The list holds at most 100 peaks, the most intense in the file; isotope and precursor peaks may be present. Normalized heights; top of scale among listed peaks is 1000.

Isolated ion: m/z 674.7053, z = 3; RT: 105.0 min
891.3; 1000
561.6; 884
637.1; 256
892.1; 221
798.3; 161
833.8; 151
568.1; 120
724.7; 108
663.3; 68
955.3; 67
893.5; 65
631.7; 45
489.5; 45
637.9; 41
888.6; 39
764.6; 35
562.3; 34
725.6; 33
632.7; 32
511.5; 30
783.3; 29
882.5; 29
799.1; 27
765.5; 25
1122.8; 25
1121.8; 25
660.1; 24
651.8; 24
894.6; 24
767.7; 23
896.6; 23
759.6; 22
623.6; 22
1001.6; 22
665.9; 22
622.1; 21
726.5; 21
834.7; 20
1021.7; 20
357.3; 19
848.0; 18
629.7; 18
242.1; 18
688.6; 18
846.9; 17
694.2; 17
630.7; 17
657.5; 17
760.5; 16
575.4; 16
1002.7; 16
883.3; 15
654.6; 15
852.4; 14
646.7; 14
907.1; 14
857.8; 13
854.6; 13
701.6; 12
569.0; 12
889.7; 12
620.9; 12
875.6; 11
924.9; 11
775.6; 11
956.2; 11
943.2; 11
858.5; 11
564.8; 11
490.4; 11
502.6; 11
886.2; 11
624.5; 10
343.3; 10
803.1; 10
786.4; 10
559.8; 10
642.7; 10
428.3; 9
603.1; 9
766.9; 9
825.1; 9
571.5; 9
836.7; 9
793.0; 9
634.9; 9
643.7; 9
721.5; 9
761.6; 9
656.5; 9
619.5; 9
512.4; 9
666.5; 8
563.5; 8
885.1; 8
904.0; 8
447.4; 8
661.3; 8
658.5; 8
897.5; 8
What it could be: {"IKDAFLAELKEQFSQVR": "very strong"}
PTMs: none; Molecular formula: C92H148N24O27; Theoretical neutral mass: 2021.0946 Da; Share of listed intensity explained: 48%; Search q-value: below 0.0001; Protein: Putative aldehyde dehydrogenase (SAV2122, Q99SD6); Organism: Staphylococcus aureus
Ion assignments: 489.5 y4, 490.4 y4 13C, 511.5 y8^2+, 568.1 y9^2+, 637.1 y16^3+, 724.7 y12^2+, 759.6 b7, 764.6 y6, 767.7 b13^2+, 798.3 y13^2+, 833.8 y14^2+, 888.6 b8, 889.7 b8 13C, 891.3 y15^2+, 893.5 y7, 894.6 y7 13C, 955.3 y16^2+, 1001.6 b9, 1002.7 b9 13C

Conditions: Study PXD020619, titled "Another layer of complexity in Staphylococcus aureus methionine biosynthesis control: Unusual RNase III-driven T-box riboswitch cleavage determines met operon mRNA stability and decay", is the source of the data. Origin (species): Staphylococcus aureus subsp. aureus str. Newman. Proteolysis: trypsin. Precursor fragmentation: CID. The fragment scans are low resolution (about ±0.5 m/z).